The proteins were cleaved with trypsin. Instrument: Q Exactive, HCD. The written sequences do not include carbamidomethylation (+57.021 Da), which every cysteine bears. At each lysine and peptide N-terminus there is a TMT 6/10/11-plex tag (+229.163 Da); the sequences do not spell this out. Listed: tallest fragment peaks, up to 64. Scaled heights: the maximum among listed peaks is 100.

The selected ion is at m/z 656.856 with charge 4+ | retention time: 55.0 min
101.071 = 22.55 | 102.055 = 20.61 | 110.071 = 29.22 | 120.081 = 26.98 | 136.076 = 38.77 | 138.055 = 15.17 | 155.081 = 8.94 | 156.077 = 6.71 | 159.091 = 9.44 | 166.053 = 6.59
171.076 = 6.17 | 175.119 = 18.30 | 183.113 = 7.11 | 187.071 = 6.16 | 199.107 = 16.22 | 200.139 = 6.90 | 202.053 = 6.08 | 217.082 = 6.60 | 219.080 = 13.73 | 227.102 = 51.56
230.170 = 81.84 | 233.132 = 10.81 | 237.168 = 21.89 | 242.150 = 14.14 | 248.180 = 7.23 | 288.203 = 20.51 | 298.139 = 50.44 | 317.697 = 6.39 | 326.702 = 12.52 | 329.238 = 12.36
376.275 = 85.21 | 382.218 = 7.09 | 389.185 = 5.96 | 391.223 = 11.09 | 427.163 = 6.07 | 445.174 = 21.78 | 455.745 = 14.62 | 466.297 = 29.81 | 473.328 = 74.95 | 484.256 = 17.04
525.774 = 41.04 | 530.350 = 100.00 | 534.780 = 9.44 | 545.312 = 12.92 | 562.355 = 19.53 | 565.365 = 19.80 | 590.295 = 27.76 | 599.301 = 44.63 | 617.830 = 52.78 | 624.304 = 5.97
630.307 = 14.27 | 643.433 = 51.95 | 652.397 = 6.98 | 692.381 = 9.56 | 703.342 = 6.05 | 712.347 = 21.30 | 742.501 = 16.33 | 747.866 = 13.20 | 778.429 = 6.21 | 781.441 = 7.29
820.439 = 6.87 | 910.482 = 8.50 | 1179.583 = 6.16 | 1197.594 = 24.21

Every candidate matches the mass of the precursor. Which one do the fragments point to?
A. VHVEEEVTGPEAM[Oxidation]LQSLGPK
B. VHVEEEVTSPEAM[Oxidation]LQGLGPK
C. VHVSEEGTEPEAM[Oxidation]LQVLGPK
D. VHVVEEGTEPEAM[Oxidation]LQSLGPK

VHVSEEGTEPEAM[Oxidation]LQVLGPK, choice C. b and y ion matches: 8 for A, 8 for B, 21 for C and 8 for D.

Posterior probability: 0.99
Peak annotations: 376.275 is y1, 473.328 is y2, 237.168 is y2^2+, 530.350 is y3, 643.433 is y4, 742.501 is y5, 329.238 is b1, 466.297 is b2, 565.365 is b3, 652.397 is b4, 326.702 is b4^2+, 781.441 is b5, 391.223 is b5^2+, 910.482 is b6, 455.745 is b6^2+, 484.256 is b7^2+, 534.780 is b8^2+, 1197.594 is b9, 599.301 is b9^2+, 712.347 is b11^2+, 747.866 is b12^2+, 317.697 is b4-H2O^2+, 382.218 is b5-H2O^2+, 525.774 is b8-H2O^2+, 1179.583 is b9-H2O, 590.295 is b9-H2O^2+, 703.342 is b11-H2O^2+, 155.081 is int. GP, 187.071 is int. EG, 199.107 is int. EP-CO, 217.082 is int. SE, 219.080 is int. AM[Oxidation], 227.102 is int. EP, 242.150 is int. LQ, 298.139 is int. PEA, 389.185 is int. M[Oxidation]LQ, 445.174 is int. PEAM[Oxidation], 101.071 is immonium Q, 102.055 is immonium E, 110.071 is immonium H, 230.170 is whole tag